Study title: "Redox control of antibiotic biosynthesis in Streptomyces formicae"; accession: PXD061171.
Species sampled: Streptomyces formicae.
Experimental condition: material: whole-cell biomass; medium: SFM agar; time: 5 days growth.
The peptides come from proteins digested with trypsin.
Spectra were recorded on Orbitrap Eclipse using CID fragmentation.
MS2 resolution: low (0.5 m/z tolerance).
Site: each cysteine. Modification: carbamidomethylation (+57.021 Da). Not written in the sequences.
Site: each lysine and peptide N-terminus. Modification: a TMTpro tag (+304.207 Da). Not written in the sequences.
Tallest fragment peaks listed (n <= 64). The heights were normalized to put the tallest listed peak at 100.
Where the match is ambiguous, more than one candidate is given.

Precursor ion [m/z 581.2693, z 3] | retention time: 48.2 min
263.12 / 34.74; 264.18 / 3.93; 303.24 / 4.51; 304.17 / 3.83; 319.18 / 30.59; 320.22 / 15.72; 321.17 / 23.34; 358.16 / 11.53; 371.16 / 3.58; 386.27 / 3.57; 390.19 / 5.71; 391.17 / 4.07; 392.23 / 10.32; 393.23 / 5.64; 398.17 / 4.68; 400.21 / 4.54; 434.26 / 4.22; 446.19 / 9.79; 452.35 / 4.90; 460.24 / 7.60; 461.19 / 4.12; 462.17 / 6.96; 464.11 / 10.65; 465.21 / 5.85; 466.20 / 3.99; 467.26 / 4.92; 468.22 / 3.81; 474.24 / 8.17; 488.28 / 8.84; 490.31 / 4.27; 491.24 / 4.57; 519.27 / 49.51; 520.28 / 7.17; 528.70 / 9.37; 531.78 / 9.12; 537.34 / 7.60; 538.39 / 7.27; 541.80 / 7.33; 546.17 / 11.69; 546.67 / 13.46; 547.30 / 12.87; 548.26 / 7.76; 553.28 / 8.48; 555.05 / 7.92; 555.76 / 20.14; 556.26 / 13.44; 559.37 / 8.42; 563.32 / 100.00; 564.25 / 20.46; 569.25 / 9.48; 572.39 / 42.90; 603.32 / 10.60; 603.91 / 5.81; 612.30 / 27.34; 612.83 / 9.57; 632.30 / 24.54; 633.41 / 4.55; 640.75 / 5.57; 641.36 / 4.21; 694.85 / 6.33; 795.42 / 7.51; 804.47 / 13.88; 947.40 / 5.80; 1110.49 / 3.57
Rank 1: SPNGN[Deamidated]GDYLGDDGR
Certainty: low
Competing matches: SPN[Deamidated]GNGDYLGDDGR, very low
What each peak is (best match): 392.23 -> b1+; 398.17 -> y7++; 462.17 -> y4+; 474.24 -> b7++; 519.27 -> y5+; 520.28 -> y5+ isotope; 541.80 -> y10++; 546.67 -> b8-H2O++; 555.76 -> b8++; 603.32 -> b3+; 612.30 -> b9++; 632.30 -> y6+; 633.41 -> y6+ isotope; 640.75 -> b10++; 795.42 -> y7+; 804.47 -> a6+; 947.40 -> b7+; 1110.49 -> b8+